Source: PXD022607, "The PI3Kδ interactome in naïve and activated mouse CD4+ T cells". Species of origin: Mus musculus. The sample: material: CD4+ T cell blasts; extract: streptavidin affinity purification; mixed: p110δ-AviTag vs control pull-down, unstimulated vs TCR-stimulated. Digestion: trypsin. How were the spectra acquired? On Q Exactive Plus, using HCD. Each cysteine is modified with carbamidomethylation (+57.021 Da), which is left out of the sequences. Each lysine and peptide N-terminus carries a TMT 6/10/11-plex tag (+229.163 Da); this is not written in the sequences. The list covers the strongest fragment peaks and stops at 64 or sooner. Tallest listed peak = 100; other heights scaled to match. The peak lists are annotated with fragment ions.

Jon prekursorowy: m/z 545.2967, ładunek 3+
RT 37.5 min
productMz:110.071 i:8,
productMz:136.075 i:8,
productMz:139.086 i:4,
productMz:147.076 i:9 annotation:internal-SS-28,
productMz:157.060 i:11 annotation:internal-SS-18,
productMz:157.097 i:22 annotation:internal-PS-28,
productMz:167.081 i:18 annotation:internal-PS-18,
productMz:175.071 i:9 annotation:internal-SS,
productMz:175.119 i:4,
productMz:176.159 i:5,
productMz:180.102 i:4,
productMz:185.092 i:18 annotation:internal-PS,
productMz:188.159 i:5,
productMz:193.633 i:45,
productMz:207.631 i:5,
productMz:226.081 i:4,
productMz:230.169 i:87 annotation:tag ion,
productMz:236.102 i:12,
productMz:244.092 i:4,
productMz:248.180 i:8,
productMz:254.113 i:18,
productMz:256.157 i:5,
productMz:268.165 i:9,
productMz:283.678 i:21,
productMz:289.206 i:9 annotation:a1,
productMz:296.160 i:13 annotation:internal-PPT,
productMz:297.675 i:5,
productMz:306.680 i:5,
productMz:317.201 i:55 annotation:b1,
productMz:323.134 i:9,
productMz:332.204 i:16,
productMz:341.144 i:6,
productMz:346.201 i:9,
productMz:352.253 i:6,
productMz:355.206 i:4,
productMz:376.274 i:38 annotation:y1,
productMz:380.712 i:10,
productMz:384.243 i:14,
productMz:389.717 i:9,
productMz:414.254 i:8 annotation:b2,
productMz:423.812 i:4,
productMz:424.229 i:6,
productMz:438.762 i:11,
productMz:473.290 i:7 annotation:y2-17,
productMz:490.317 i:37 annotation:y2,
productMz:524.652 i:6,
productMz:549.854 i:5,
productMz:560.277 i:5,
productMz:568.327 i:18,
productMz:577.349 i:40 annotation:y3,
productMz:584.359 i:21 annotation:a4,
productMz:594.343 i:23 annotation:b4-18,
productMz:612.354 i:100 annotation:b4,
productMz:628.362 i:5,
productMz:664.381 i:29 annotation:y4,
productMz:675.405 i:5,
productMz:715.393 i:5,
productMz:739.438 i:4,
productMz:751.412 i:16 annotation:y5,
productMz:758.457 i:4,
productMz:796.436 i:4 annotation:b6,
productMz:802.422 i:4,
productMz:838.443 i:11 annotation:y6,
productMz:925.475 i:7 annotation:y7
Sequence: SPPTPSSSSSNK
Assignment confidence: 99%
Close rivals: nothing close
Monoisotopic mass: 1632.8725 Da
Bonds covered: 10 of 11
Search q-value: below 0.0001
Order taken from the database: P3-T4